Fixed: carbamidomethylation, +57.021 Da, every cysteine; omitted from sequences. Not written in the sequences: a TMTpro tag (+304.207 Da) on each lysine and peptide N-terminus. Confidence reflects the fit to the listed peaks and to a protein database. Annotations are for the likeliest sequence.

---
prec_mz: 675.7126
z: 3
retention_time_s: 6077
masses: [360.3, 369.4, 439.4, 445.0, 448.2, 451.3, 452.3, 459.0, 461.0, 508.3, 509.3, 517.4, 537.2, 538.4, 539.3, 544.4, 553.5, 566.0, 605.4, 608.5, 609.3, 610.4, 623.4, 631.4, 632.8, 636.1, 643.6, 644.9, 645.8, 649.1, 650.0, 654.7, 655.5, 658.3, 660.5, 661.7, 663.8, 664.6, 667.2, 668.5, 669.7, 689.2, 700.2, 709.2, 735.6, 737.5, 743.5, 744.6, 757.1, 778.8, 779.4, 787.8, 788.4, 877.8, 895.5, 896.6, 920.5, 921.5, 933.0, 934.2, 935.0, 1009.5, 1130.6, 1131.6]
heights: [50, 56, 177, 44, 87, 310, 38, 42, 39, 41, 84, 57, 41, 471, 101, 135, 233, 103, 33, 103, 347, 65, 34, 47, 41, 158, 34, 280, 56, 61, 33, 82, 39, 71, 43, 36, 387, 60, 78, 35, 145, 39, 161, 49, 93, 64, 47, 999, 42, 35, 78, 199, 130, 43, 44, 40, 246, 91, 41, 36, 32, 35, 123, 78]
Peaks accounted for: y1 at 451.3 | y2 at 538.4 | y3 at 609.3 | y4 at 737.5 | y6 at 895.5 | y6²⁺ at 448.2 | y8²⁺ at 553.5 | b2 at 517.4 | b3 at 631.4 | b5 at 920.5 | b6²⁺ at 509.3 | b7 at 1130.6 | b7²⁺ at 566.0 | b9²⁺ at 644.9 | b11²⁺ at 744.6 | b12²⁺ at 787.8 | y6-H2O²⁺ at 439.4 | y8-H2O²⁺ at 544.4 | b9-H2O²⁺ at 636.1 | b10-H2O²⁺ at 700.2 | b11-H2O²⁺ at 735.6 | precursor-H2O³⁺ at 669.7 | y1+i at 452.3 | y2+i at 539.3 | y3+i at 610.4 | b5+i at 921.5 | b7+i at 1131.6
Peptide call: LVNCEPIGTQASK
Confidence in the match: very high
PTMs: only the fixed ones
Chemical formula: C75[13C]14H151N19[15N]4O27S
Monoisotopic mass: 2024.1222 Da
Bonds covered: 9 of 12
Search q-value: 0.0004
From protein: Dystonin (DST, Q03001)
Species: Homo sapiens
Measured neutral mass: 2024.116 Da
Order taken from the database: L1-V2, C4-E5, G8-T9

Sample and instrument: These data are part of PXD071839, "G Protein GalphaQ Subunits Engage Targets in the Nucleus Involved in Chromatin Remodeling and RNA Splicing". Sample species: Homo sapiens. Recorded for this sample: strain: HEK293A; material: cells; extract: streptavidin pulldown of biotinylated proteins; multiplexed conditions: Galphaq(Q209L)-TurboID, Galphaq(wild type)-TurboID, TurboID-CaaX control. Proteins were proteolysed with trypsin. MS instrument: Orbitrap Fusion | fragmentation: CID. Expect fragment mass errors of up to 0.5 m/z.